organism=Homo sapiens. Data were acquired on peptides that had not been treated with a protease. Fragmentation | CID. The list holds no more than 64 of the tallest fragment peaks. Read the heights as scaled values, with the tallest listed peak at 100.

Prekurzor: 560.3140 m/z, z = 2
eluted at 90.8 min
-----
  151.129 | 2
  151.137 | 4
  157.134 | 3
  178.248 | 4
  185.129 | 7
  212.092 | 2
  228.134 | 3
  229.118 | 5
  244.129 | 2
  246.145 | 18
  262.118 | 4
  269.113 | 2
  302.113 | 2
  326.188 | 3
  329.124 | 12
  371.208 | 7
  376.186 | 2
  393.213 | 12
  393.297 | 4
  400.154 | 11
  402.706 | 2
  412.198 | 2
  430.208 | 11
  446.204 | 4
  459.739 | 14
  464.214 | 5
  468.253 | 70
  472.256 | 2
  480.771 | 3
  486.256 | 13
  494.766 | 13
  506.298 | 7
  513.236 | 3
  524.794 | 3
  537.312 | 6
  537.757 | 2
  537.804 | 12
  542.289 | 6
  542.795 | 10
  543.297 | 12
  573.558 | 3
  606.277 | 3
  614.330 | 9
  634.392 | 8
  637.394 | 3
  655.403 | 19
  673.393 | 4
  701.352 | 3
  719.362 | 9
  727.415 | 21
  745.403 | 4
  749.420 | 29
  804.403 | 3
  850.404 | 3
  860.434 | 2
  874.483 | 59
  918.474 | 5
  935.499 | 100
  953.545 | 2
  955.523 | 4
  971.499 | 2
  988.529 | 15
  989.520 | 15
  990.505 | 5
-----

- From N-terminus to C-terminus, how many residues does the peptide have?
  Residues: 9.

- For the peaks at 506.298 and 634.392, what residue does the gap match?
  The distance between the peaks is 128.094, which fits the residue mass of lysine (K), 128.095.

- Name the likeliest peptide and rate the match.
  ALWDKLFNL - 99%

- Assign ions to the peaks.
  935.499: y7, 468.253: y7++, 874.483: b7, 749.420: y6, 727.415: b6, 246.145: y2, 988.529: b8, 459.739: y7-NH3++, 486.256: b8-NH3++, 494.766: b8++, 543.297: int. LWDK, 393.213: y3, 430.208: int. WDK, 614.330: b5, 634.392: y5, 185.129: b2, 506.298: y4, 371.208: b3, 229.118: y2-NH3, 918.474: y7-NH3, 262.118: int. FN, 228.134: y2-H2O, 157.134: a2, 524.794: y8++, 376.186: y3-NH3, 244.129: int. DK, 971.499: b8-NH3, 302.113: int. WD

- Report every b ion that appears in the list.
  b2, b3, b5, b6, b7 and b8.

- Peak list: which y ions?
  y2, y3, y4, y5, y6, y7 and y8.

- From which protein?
  Nesprin-2 (SYNE2, Q8WXH0), residues 1646 to 1654.